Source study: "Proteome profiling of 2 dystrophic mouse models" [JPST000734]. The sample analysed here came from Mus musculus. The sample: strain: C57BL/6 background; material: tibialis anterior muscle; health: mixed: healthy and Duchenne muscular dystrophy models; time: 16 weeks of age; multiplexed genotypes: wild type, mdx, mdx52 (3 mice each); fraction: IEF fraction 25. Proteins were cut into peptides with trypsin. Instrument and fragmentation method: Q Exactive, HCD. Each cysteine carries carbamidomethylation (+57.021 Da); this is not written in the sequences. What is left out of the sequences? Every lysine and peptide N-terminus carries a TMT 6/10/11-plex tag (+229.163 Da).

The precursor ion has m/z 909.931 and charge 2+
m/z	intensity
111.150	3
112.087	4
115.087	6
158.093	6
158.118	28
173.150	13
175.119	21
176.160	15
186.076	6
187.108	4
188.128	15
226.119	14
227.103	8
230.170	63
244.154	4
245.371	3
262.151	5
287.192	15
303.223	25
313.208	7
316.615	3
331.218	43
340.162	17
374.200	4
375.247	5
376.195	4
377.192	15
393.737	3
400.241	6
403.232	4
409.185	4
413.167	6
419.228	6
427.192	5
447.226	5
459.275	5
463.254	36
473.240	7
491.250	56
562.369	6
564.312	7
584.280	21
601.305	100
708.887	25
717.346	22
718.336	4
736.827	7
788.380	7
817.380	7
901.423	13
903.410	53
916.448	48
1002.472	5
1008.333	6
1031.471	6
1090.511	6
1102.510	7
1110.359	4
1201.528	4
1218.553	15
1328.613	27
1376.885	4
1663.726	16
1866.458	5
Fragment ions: 175.119 [y1]; 262.151 [y2]; 376.195 [y3]; 601.305 [y5]; 817.380 [y7]; 916.448 [y8]; 1031.471 [y9]; 1102.510 [y10]; 1328.613 [y12]; 331.218 [b1]; 491.250 [b2]; 717.346 [b4]; 788.380 [b5]; 903.410 [b6]; 1002.472 [b7]; 1218.553 [b9]; 158.093 [y1-NH3]; 584.280 [y5-NH3]; 473.240 [b2-H2O]; 303.223 [a1]; 463.254 [a2]; 901.423 [p-NH3 2+]; 187.108 [int VS]; 226.119 [int PQ]; 227.103 [int PE]; 340.162 [int PQN]; 413.167 [int PEAD]; 427.192 [int PQNS]; 112.087 [imm. R-NH3]; 230.170 [tag ion]
First choice: TCPEADVSEPQNSR
Match probability: 99%
Mods: only the fixed ones | Formula: C70[13C]4H120N21[15N]O29S | Monoisotopic mass: 1817.8417 Da | Cleavages seen: 10 of 13 | Protein: Protein phosphatase EYA4 (Eya4, Q9Z191) | Residues: 15-28 | Protein's organism: Mus musculus | Residues whose order the peaks leave open: P3-E4, S8-E9, P10-Q11